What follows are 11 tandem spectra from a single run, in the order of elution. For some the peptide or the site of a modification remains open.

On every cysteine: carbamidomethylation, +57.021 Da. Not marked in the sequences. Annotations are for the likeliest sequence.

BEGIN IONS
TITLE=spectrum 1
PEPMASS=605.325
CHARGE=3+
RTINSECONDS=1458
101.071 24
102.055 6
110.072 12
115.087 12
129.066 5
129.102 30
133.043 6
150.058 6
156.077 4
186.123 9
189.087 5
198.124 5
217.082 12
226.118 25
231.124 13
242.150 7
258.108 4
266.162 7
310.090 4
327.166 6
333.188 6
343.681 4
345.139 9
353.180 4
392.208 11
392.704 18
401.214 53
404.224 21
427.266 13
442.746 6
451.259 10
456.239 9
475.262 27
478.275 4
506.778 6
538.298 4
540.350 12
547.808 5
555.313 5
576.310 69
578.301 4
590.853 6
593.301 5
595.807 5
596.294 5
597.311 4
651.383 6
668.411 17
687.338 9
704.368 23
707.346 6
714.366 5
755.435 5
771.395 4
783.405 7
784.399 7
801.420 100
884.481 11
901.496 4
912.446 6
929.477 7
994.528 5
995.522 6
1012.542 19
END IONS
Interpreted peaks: y3 +ARS (333.188), y4 +A (404.224), y5 +A (475.262), y6 +T (576.310), y7 +Q (704.368), y8 +P (801.420), y8^2+ (401.214), y9 +Q (929.477), b4 (427.266), b5 +L (540.350), b6 +Q (668.411), b7 +S (755.435), b8 +E (884.481), b8^2+ (442.746), b9 +Q (1012.542), b9^2+ (506.778), y7-NH3 (687.338), y7-H2O^2+ (343.681), y8-H2O (783.405), y8-NH3 (784.399), y8-H2O^2+ (392.208), y8-NH3^2+ (392.704), y9-NH3 (912.446), y9-H2O^2+ (456.239), b6-NH3 (651.383), b9-H2O (994.528), b9-NH3 (995.522), int. GK (186.123), int. SE-CO (189.087), int. QP-CO (198.124), int. SE (217.082), int. QP (226.118), int. QL (242.150), int. EQ (258.108), int. PQT (327.166), int. QSE (345.139), immonium Q (101.071), immonium E (102.055)
Proposed peptide: LGKQLQSEQPQTAAARS as its M+1 isotope
Probability: 99%
Calculated monoisotopic mass: 1811.9490 Da; Taxon: Homo sapiens; Observed mass: 1812.953 Da (M+1 peak)

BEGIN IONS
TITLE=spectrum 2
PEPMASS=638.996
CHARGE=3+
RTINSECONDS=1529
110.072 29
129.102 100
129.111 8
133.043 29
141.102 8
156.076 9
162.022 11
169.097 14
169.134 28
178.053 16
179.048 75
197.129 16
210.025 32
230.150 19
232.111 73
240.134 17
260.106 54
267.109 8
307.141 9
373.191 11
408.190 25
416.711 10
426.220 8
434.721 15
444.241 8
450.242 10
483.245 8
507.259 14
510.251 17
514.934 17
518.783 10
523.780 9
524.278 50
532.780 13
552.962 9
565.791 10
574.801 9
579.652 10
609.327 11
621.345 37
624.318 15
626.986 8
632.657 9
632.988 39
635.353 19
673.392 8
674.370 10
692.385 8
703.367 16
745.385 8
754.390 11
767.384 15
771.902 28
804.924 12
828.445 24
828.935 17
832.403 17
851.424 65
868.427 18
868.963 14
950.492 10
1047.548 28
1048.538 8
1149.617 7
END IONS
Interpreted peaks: y1 +C (179.048), y2 +K (307.141), y3 +T (408.190), y4 +V (507.259), y5 +K (635.353), y7 +SE (851.424), y7^2+ (426.220), y8 +V (950.492), y9 +P (1047.548), y9^2+ (524.278), y10^2+ +T (574.801), y12^2+ +EK (703.367), y13^2+ +H (771.902), y13^3+ (514.934), y14^2+ +L (828.445), b2 +CV (260.106), b3 +L (373.191), b4 +H (510.251), b6 +EK (767.384), b7 +T (868.427), b7^2+ (434.721), b8^2+ +P (483.245), b9^2+ +V (532.780), b13^2+ (754.390), b14^2+ +T (804.924), b15^2+ +K (868.963), y10-H2O^2+ (565.791), b9-H2O^2+ (523.780), b13-H2O^2+ (745.385), a1 (133.043), a2 (232.111), precursor-H2O^3+ (632.988), int. PV-CO (169.134), int. PV (197.129), int. KT (230.150), int. HE (267.109), int. VSEK (444.241), immonium H (110.072)
Proposed peptide: CVLHEKTPVSEKVTKC
Probability: 99%
Calculated monoisotopic mass: 1913.9703 Da; Taxon: Bos taurus; Observed mass: 1913.966 Da

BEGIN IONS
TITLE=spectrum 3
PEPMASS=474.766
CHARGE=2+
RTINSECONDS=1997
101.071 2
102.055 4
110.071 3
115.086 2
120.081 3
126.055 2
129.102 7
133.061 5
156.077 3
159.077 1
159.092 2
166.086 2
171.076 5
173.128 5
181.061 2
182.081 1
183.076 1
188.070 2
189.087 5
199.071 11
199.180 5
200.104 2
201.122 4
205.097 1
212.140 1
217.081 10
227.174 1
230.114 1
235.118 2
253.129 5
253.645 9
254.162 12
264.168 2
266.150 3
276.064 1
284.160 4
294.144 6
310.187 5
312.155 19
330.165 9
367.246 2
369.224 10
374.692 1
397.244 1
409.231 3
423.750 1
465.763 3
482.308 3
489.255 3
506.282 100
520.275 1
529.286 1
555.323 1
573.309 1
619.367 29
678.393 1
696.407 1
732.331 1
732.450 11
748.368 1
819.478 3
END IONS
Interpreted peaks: y1 +H (156.077), y2 +P (253.129), y3 +R (409.231), y4 +P (506.282), y4^2+ (253.645), y5 +L (619.367), y5^2+ (310.187), y6 +I (732.450), y7 +S (819.478), b2 +ES (217.081), b3 +I (330.165), b6 +LPR (696.407), y2-H2O (235.118), y4-NH3 (489.255), b2-H2O (199.071), b3-H2O (312.155), b6-H2O (678.393), a1 (102.055), a2 (189.087), precursor-H2O^2+ (465.763), int. SI-CO (173.128), int. IL-CO (199.180), int. SI (201.122), int. IL (227.174), int. PR (254.162), int. LPR (367.246), immonium H (110.071)
Proposed peptide: ESILPRPH
Probability: 99%
Calculated monoisotopic mass: 947.5189 Da; Taxon: Homo sapiens; Observed mass: 947.517 Da

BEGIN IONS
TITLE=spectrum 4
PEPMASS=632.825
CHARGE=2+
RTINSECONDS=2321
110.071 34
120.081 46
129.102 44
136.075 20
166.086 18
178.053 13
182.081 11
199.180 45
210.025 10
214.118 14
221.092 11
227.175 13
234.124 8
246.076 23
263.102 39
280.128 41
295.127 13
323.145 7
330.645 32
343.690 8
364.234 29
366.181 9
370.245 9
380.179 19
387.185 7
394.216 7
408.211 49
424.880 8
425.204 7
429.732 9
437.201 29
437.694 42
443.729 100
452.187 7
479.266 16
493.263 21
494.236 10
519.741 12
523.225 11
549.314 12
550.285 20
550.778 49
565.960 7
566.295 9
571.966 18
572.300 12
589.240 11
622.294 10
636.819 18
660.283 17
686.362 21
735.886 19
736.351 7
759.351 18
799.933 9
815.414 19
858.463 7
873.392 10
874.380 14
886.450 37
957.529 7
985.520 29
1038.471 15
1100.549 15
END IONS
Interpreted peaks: y1 +F (166.086), y2 +N (280.128), y9 (1038.471), y9^2+ (519.741), b2 +II (227.175), b3 +H (364.234), b5 +GQ (549.314), b6^2+ +H (343.690), b7 +E (815.414), b7^2+ (408.211), b8 +A (886.450), b8^2+ (443.729), b9 +V (985.520), b9^2+ (493.263), b10^2+ +N (550.285), y2-NH3 (263.102), a2 (199.180), a9 (957.529), int. VN (214.118), int. HGQ (323.145), int. GQHE (452.187), immonium H (110.071), immonium F (120.081)
Proposed peptide: IIHGQHEAVNF
Probability: 99%
Calculated monoisotopic mass: 1263.6360 Da; Taxon: Homo sapiens; Observed mass: 1263.635 Da

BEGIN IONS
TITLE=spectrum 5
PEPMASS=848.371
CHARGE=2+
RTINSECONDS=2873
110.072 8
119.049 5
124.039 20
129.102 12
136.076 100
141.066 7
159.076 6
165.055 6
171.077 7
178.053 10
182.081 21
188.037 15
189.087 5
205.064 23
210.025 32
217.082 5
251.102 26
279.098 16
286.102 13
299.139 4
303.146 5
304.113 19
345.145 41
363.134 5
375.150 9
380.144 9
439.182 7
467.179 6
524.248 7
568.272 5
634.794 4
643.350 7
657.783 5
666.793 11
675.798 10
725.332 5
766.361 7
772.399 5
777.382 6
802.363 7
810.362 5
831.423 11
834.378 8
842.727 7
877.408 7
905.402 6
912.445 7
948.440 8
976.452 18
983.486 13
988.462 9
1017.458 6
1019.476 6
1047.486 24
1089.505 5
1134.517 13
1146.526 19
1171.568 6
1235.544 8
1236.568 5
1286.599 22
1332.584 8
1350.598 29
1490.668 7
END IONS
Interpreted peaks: y1 +Y (182.081), y2 +Y (345.145), y9 (1017.458), y10 +E (1146.526), y12 +SV (1332.584), y14 +GT (1490.668), b2 +GM(+15.99) (205.064), b4 +GT (363.134), b8 (834.378), b9 +A (905.402), b10 +A (976.452), b11 +A (1047.486), b11^2+ (524.248), b12 +S (1134.517), b13 +T (1235.544), b14 +D (1350.598), b14^2+ (675.798), y15-H2O^2+ (810.362), b2-CH4SO (141.066), b11-CH4SO (983.486), b13-CH4SO (1171.568), b14-CH4SO (1286.599), b14-H2O^2+ (666.793), int. GT (159.076), int. TS-H2O (171.077), int. TS (189.087), int. TD (217.082), int. DY-CO (251.102), int. DY (279.098), int. STD-H2O (286.102), int. STD (304.113), int. ASTD (375.150), int. TDY (380.144), int. STDY (467.179), immonium Y (136.076)
Proposed peptide: GM(+15.99)GTSVERAAASTDYY as its M+1 isotope
Probability: 99%
Calculated monoisotopic mass: 1693.7254 Da; Taxon: Homo sapiens; Observed mass: 1694.727 Da (M+1 peak)

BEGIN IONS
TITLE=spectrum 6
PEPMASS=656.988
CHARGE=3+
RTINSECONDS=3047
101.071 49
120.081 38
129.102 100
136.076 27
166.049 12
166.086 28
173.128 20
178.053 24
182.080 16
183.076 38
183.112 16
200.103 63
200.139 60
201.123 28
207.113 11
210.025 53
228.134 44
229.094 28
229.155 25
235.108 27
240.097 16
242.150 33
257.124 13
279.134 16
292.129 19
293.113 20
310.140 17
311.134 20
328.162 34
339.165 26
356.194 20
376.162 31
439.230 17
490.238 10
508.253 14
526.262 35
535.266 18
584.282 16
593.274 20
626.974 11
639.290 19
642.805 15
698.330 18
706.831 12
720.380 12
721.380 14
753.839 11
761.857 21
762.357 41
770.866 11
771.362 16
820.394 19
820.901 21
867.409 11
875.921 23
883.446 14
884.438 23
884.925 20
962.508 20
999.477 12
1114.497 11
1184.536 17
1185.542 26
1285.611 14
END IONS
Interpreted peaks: y4 (535.266), y6 +GK (720.380), y7 +Y (883.446), y10 +ADD (1184.536), y12^2+ +Q(+0.98)V (706.831), y13^2+ +Q (770.866), y14^2+ +V (820.394), b2 +AQ (200.103), b3 +Q (328.162), y13-H2O^2+ (761.857), b2-NH3 (183.076), b3-NH3 (311.134), int. QQV (356.194), int. KCS (376.162), immonium Q (101.071), immonium Y (136.076), y6 isotope (721.380), y13-H2O^2+ isotope (762.357), y13^2+ isotope (771.362), y14^2+ isotope (820.901), y10 isotope (1185.542)
Proposed peptide: AQQVQQ(+0.98)VADDYGKCSRL as its M+2 isotope
Probability: 60%
Not ruled out: AQQVQQVADDYGKCSRL as its M+3 isotope - 15%; AQQVQ(+0.98)QVADDYGKCSRL as its M+2 isotope - 10%
Taxon: Homo sapiens; Observed mass: 1967.942 Da (M+2 peak)

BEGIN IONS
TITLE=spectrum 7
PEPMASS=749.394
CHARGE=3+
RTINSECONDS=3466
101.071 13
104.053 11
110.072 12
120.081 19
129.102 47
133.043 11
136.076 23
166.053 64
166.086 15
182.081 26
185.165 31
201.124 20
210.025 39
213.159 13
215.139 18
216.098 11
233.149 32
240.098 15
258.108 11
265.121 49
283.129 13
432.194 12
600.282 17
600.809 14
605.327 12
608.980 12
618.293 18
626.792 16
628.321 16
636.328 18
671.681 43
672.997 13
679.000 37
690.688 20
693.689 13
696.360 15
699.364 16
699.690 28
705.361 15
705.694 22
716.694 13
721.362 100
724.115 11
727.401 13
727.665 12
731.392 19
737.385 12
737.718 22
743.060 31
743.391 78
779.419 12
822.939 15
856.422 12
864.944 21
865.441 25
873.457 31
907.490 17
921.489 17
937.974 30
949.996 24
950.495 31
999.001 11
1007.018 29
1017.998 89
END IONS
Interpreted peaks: y2 +TL (233.149), b7 (727.401), b11^2+ (600.809), b12^2+ +A (636.328), b15^2+ +KAS (779.419), b17^2+ +GN (864.944), b18^2+ +L (921.489), b19^2+ +G (949.996), b20^2+ +N (1007.018), y2-H2O (215.139), b17-NH3^2+ (856.422), precursor-H2O^3+ (743.060), precursor-NH3^3+ (743.391), int. ASG (216.098), int. GEA-H2O (240.098), int. GEA (258.108), immonium M (104.053), b17^2+ isotope (865.441), b19^2+ isotope (950.495)
Proposed peptide: LARTIGDRMGEAKASGNLGNTL as its M+1 isotope
Probability: 90%
Calculated monoisotopic mass: 2244.1645 Da; Taxon: Homo sapiens; Observed mass: 2245.160 Da (M+1 peak)

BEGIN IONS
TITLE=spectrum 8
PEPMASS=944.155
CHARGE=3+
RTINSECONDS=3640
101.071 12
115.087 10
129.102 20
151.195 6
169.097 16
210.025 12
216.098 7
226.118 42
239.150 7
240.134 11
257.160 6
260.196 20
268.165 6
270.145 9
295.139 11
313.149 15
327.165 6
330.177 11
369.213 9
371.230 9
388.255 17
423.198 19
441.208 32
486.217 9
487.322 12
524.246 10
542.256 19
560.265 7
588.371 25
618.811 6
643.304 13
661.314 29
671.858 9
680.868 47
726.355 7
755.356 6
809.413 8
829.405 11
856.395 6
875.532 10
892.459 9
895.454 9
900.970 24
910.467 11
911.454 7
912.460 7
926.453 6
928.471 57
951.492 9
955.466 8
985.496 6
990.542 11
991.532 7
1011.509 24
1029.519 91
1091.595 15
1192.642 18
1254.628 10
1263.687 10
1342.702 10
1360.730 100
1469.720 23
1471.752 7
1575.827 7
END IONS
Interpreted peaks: y2 +KL (260.196), y3 +Q (388.255), y4 +V (487.322), y5 +T (588.371), y9 (990.542), y10 +T (1091.595), y11 +T (1192.642), y12 +A (1263.687), y13 +P (1360.730), y13^2+ (680.868), y15 +SQ (1575.827), y17^2+ +PQ (900.970), y18^2+ +T (951.492), b5 (560.265), b6 +T (661.314), b8 +PA (829.405), b9 +V (928.471), b10 +T (1029.519), b12 +PQ (1254.628), b14 +SQ (1469.720), y3-NH3 (371.230), y13-H2O^2+ (671.858), y14-NH3 (1471.752), y17-NH3^2+ (892.459), b2-H2O (226.118), b3-H2O (313.149), b5-H2O (542.256), b6-H2O (643.304), b9-H2O (910.467), b10-H2O (1011.509), b12-H2O^2+ (618.811), b14-H2O^2+ (726.355), int. PA (169.097), int. QS (216.098), int. QK (257.160), int. PAV (268.165), int. TPA (270.145), int. QTP (327.165), int. TPAV (369.213), int. PQSQ (441.208), int. PATTD (486.217), immonium Q (101.071)
Proposed peptide: KDSTQTPAVTPQSQPATTDSTVTVQKL as its M+1 isotope
Probability: 99%
Calculated monoisotopic mass: 2828.4403 Da; Taxon: Homo sapiens; Observed mass: 2829.443 Da (M+1 peak)

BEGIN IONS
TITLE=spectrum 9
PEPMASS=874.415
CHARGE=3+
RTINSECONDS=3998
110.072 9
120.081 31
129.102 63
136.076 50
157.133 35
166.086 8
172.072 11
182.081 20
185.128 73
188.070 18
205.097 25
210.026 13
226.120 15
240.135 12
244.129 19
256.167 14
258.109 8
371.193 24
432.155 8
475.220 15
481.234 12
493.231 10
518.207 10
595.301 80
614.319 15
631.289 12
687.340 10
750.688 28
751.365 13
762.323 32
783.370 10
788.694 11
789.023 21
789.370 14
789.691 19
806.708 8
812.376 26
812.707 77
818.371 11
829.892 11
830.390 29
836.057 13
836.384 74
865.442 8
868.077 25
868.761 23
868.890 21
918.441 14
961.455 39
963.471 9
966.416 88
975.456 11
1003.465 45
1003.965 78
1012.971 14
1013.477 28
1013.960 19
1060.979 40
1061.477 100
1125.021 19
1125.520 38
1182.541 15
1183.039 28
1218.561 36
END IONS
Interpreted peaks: y4 (595.301), y8 (961.455), y8^2+ (481.234), y17^2+ (1003.465), y18^2+ +D (1060.979), y19^2+ +K (1125.021), y20^2+ +D (1182.541), y20^3+ (788.694), y21^3+ +A (812.376), y22^3+ +A (836.057), b2 +LA (185.128), b3 +A (256.167), b4 +D (371.193), b6 +KD (614.319), b15^2+ (829.892), b19^2+ (1012.971), y6-H2O (789.370), b19-H2O^2+ (1003.965), a2 (157.133), precursor-NH3^3+ (868.077), int. AAD (258.109), immonium F (120.081), y20^3+ isotope (789.023), y21^3+ isotope (812.707), b15^2+ isotope (830.390), y22^3+ isotope (836.384), b19^2+ isotope (1013.477), y18^2+ isotope (1061.477), y19^2+ isotope (1125.520), y20^2+ isotope (1183.039)
Proposed peptide: LAADKDGNVTCEREVPGPDCRFL as its M+2 isotope
Probability: 90%
Calculated monoisotopic mass: 2618.2217 Da; Taxon: Homo sapiens; Observed mass: 2620.223 Da (M+2 peak)

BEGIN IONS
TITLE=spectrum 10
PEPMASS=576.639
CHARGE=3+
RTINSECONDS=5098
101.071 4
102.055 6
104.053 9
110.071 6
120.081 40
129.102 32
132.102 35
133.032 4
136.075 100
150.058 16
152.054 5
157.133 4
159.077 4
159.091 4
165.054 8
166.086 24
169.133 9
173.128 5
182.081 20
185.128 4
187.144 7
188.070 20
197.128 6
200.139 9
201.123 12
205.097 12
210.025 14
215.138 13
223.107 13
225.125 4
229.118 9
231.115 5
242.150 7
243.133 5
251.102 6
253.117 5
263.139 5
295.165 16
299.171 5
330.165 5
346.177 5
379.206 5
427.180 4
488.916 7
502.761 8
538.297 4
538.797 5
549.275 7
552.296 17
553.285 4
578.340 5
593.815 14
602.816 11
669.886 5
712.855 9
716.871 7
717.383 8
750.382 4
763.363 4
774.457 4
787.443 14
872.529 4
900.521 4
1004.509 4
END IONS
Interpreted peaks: y1 +L (132.102), y2 +Y (295.165), b2 +LQ (242.150), b3 +H (379.206), b5 +KA (578.340), b7 +PV (774.457), b9 +DD (1004.509), b9^2+ (502.761), b10^2+ +V (552.296), b11^2+ +T (602.816), b13^2+ +LD (716.871), b2-NH3 (225.125), b11-H2O^2+ (593.815), int. TLD (330.165), int. PVDD (427.180), immonium Q (101.071), immonium H (110.071), immonium Y (136.075)
Proposed peptide: LQHKAPVDDVTLDYL as its M+1 isotope
Probability: 99%
Calculated monoisotopic mass: 1725.8938 Da; Taxon: Homo sapiens; Observed mass: 1726.895 Da (M+1 peak)

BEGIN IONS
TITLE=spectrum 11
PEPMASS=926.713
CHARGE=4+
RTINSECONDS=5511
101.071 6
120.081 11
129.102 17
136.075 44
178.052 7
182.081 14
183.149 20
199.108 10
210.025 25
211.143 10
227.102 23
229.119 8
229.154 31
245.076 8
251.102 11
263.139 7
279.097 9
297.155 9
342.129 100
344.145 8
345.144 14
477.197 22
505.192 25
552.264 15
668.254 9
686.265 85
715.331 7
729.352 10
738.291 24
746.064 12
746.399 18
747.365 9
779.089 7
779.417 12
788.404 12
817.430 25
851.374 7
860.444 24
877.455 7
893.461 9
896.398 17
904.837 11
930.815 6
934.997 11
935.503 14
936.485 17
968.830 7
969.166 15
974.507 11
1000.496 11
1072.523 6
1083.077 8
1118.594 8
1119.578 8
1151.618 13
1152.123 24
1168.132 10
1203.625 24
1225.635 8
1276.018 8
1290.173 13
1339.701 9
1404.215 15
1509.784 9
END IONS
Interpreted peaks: y1 +Y (182.081), y2 +Y (345.144), y5 +PED (686.265), y7 +PL (896.398), b10 (1000.496), b17^2+ (934.997), b20^2+ +PAQ (1083.077), b21^2+ +A (1118.594), b21^3+ (746.064), b22^2+ +V (1168.132), b22^3+ (779.089), b23^2+ +D (1225.635), b23^3+ (817.430), b24^2+ +E (1290.173), b24^3+ (860.444), b25^2+ +V (1339.701), b25^3+ (893.461), b26^2+ +E (1404.215), b26^3+ (936.485), b27^3+ +P (968.830), y5-H2O (668.254), b18-H2O^2+ (974.507), a2 (101.071), int. PAQ (297.155), int. PED (342.129), int. VDE (344.145), int. PEDY (505.192), int. PLPED (552.264), int. PLPEDY (715.331), immonium Y (136.075), b21^3+ isotope (746.399), b22^3+ isotope (779.417), b17^2+ isotope (935.503), b27^3+ isotope (969.166)
Proposed peptide: AGLSLKEGEDQKEIKIEPAQAVDEVEPLPEDYY as its M+1 isotope
Probability: 90%
Calculated monoisotopic mass: 3701.8200 Da; Taxon: Homo sapiens; Observed mass: 3702.823 Da (M+1 peak)

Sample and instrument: Sample species: Homo sapiens. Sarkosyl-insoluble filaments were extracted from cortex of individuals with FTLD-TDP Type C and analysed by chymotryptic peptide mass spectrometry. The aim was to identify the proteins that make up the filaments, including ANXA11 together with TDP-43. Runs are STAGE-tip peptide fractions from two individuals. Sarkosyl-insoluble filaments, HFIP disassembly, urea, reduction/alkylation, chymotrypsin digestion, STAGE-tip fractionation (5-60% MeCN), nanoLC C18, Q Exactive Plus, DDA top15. Sample conditions: material: prefrontal cortex, sarkosyl-insoluble filament extract; clinical group: FTLD-TDP type C; extract: sarkosyl-insoluble, chymotrypsin digest; fraction: 2. Digestion: chymotrypsin. Instrument: Q Exactive Plus, HCD.